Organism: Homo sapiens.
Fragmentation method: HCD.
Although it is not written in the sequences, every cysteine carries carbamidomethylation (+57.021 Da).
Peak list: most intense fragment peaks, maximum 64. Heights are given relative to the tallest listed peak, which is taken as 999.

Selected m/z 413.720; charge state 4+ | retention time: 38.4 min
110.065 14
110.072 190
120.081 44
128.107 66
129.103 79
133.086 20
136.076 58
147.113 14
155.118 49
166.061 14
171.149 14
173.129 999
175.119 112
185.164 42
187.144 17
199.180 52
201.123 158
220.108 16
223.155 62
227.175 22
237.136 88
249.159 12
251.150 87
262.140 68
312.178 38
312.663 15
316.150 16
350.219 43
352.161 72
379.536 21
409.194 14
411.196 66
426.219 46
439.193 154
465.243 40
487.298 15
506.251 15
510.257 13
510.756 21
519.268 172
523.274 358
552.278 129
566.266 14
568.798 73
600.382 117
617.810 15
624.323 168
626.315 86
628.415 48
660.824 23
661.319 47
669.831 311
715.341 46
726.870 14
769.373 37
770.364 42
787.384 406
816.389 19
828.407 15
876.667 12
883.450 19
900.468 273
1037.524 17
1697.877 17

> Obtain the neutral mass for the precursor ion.
Using (m/z − 1.00728) × 4, the mass is 1650.851 Da.

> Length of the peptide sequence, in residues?
Residues: 14.

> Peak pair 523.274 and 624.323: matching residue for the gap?
Gap of 101.049 observed, consistent with residue mass 101.048 for threonine (T).

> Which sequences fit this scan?
- TVLSDVHLYTPNHR, probability 0.99

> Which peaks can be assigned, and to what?
110.072 H immonium; 136.076 Y immonium; 173.129 a2; 175.119 y1; 201.123 b2; 223.155 int(HL-CO); 237.136 int(VH); 251.150 int(HL); 262.140 y4++; 312.178 y2; 312.663 y5++; 316.150 int(LSD); 350.219 int(VHL); 352.161 int(DVH); 379.536 y9+++; 409.194 y3-NH3; 426.219 y3; 439.193 int(SDVH); 465.243 int(DVHL); 506.251 y4-NH3; 510.257 y8-H2O++; 510.756 y8-NH3++; 519.268 y8++; 523.274 y4; 568.798 y9++; 624.323 y5; 626.315 y10++; 660.824 y11-H2O++; 661.319 y11-NH3++; 669.831 y11++; 769.373 y6-H2O; 770.364 y6-NH3; 787.384 y6; 900.468 y7; 1037.524 y8

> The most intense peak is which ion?
m/z: 173.129 | Ion: a2 | Description: the first 2 residues (TV), charge 1+, minus CO

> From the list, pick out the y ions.
y1, y2, y3, y4, y5, y6, y7, y8, y9, y10 and y11.